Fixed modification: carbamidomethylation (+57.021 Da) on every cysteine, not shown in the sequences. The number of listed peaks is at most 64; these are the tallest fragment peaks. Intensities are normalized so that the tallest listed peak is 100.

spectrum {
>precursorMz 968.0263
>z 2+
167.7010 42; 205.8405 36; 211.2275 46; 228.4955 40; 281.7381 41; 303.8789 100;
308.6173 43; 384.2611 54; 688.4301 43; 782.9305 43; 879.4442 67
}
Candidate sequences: {"LGAGIPIASYIGPEINGHR": 0.60}
Measured neutral mass: 1934.038 Da
Fragment annotation: 879.4442 y8

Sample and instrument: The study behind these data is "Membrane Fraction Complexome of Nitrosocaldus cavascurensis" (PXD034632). Source organism: Candidatus Nitrosocaldus cavascurensis. Sample conditions: material: cell membrane fraction; medium: freshwater medium with 1 mM ammonium chloride and 1 mM pyruvate; setting: bioreactor batch culture at 68 °C, pH 7.0; extract: n-dodecyl-beta-D-maltoside solubilized membrane proteins, blue-native PAGE gel bands. enzyme=trypsin. Recorded on Q Exactive HF. These are deconvoluted peaks, so an ion of higher charge, the precursor included, can appear at its 1+ m/z.